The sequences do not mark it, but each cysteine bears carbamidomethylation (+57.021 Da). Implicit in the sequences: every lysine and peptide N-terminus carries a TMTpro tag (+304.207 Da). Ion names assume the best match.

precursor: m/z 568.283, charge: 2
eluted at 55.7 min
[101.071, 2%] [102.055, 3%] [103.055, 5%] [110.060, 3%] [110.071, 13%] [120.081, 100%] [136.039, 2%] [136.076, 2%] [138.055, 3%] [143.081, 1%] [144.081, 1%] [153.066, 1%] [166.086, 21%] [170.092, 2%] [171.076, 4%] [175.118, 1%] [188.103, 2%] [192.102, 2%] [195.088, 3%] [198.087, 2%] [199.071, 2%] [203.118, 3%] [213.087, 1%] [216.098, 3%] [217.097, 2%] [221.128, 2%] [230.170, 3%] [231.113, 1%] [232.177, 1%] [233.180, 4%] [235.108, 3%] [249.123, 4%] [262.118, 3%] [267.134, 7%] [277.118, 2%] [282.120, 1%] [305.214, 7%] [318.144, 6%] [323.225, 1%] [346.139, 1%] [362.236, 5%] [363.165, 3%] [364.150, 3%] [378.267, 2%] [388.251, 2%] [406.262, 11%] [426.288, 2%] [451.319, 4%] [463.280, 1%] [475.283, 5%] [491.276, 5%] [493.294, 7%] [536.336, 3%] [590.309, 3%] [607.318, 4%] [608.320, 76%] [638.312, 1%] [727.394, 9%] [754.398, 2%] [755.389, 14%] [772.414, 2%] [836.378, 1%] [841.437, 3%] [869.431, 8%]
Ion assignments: {"y1 +F": 166.086, "y2 +T": 267.134, "b1 +T": 406.262, "b2 +S": 493.294, "b3 +D": 608.320, "b4 +F": 755.389, "b5 +N": 869.431, "y2-H2O": 249.123, "y3-H2O": 363.165, "y3-NH3": 364.150, "b2-H2O": 475.283, "b3-H2O": 590.309, "a1": 378.267, "a4": 727.394, "a5": 841.437, "int. NT-CO": 188.103, "int. NT-H2O": 198.087, "int. NT": 216.098, "int. FN": 262.118, "imm(F)": 120.081, "cleaved tag": 305.214}
Leading candidate: TSDFNTF - near certain, 99%
PTMs: only the fixed ones
Matched intensity: 72%
Bond coverage: 6 of 6
Source protein: Cysteine and histidine-rich domain-containing protein 1 (CHORDC1, Q9UHD1)
Location: 199-205
Order not fixed by the main ion series: none

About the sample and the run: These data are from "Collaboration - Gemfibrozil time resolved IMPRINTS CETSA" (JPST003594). The analysed material came from Homo sapiens. The sample: strain: PC3; fraction: 5. Protein digestion was performed with trypsin. Run on Q Exactive, fragmented with HCD.